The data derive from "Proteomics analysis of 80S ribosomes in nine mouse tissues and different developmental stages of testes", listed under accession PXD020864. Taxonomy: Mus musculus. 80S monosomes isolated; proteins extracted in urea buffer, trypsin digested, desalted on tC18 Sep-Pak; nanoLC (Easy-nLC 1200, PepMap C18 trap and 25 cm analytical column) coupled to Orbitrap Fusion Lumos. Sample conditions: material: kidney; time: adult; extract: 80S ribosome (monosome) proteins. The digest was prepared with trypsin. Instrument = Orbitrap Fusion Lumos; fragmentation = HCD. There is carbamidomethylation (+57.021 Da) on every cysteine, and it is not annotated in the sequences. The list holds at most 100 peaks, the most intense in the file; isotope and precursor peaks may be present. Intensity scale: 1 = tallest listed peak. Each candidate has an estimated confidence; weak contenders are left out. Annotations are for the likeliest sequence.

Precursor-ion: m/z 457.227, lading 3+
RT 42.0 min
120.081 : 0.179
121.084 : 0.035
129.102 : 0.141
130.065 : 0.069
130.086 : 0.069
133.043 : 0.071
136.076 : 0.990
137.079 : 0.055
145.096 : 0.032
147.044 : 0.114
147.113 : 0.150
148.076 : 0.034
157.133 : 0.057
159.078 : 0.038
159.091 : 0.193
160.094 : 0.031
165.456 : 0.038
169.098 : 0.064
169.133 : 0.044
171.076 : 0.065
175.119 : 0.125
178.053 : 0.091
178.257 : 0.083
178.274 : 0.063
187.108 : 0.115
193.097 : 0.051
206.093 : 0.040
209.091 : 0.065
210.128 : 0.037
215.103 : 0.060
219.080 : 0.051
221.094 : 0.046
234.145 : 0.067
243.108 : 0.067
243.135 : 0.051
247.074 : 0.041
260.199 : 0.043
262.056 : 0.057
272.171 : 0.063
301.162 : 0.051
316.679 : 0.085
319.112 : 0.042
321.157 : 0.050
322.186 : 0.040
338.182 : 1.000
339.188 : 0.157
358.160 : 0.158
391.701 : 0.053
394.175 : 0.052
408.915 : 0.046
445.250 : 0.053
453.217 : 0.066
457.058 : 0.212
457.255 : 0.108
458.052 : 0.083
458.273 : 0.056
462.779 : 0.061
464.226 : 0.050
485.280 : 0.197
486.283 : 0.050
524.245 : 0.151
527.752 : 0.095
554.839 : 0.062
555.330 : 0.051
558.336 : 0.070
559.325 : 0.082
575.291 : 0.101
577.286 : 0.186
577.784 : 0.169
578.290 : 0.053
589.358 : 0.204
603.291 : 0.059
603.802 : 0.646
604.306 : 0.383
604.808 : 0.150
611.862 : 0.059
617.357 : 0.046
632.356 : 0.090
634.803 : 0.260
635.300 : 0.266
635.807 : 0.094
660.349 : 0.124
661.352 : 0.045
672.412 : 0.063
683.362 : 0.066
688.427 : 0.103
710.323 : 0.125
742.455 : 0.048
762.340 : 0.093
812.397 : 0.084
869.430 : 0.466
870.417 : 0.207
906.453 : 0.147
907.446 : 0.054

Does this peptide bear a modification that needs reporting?
Modifications to report: none.

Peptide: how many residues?
It has 11 residues.

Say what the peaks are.
mz,ion
136.076,immonium Y
137.079,immonium Y+i
159.091,immonium W
160.094,immonium W+i
175.119,y1
193.097,a2
221.094,b2
301.162,int. GSR
321.157,y2-NH3
338.182,y2
339.188,y2+i
453.217,y3
464.226,b4
524.245,y4
575.291,y9²⁺
603.802,y10²⁺
604.306,y10²⁺+i
604.808,y10²⁺+2i
632.356,a6
660.349,b6
661.352,b6+i
710.323,y5
906.453,y7

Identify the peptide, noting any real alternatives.
YGSRPVWADYR (almost certain)